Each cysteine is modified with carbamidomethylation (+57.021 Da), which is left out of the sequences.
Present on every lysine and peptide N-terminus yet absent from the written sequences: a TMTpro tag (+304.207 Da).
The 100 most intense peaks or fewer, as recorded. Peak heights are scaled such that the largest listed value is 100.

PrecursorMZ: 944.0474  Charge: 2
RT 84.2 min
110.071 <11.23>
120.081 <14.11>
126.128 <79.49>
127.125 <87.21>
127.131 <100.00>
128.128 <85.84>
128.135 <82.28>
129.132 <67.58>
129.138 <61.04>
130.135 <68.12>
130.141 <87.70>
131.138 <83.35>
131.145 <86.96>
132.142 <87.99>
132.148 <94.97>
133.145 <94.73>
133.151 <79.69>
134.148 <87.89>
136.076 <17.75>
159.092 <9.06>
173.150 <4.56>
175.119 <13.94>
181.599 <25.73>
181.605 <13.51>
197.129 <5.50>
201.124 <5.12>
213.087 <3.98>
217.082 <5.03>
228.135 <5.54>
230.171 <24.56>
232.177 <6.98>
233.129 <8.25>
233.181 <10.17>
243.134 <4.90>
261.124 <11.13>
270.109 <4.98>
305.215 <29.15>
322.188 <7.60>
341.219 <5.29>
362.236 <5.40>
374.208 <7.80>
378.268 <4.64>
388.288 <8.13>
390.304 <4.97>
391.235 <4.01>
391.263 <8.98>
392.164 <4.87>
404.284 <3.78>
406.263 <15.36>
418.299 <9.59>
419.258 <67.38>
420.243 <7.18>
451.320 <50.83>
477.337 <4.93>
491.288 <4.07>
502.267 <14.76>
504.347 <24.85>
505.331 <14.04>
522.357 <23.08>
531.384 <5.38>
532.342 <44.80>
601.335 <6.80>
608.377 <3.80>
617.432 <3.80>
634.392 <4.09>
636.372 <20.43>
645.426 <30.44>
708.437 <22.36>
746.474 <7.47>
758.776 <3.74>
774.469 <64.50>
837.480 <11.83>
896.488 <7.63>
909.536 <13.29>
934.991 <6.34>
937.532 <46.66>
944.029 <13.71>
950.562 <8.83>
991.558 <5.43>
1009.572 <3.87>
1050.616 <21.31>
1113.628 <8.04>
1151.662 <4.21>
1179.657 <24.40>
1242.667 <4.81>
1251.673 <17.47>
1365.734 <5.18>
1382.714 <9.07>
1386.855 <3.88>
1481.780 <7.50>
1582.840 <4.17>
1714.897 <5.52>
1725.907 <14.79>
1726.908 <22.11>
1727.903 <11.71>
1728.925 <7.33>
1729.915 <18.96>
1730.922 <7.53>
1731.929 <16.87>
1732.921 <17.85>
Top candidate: NILEYLEWAK 0.99
Molecular formula: C77[13C]14H141N15[15N]4O23
Share of listed intensity explained: 78%
Cleavages seen: 9 of 9
Protein's organism: Mus musculus
Precursor neutral mass: 1886.080 Da
Assigned peaks:
127.131  tag reporter
132.148  tag reporter
133.145  tag reporter
132.142  tag reporter
134.148  tag reporter
130.141  tag reporter
127.125  tag reporter
131.145  tag reporter
128.128  tag reporter
131.138  tag reporter
128.135  tag reporter
133.151  tag reporter
126.128  tag reporter
130.135  tag reporter
129.132  tag reporter
419.258  b1
774.469  b4
129.138  tag reporter
451.320  y1
937.532  b5
532.342  b2
645.426  b3
305.215  whole tag
504.347  a2
1179.657  b7
522.357  y2
708.437  y3
1050.616  b6
136.076  Y immonium
505.331  y2-NH3
909.536  a5
837.480  y4
159.092  W immonium
391.263  a1
950.562  y5
1113.628  y6
746.474  a4
1365.734  b8
243.134  internal LE
1242.667  y7
1151.662  a7
617.432  a3

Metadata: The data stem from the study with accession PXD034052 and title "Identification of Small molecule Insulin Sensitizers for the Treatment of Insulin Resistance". The specimen is from Mus musculus. The study develops a luminescence-based high-throughput assay for GLUT4 translocation and identifies a small-molecule insulin sensitizer that acts through Unc119 proteins, independently of PPAR. Proteomics samples were TMTpro 16-plex labelled, pooled and fractionated, so each run holds a mix of conditions. Experimental condition: multiplex: pooled TMTpro-16plex channels of mixed experimental conditions. The sample was digested using trypsin. Mass spectrometer Orbitrap Eclipse, fragmentation HCD.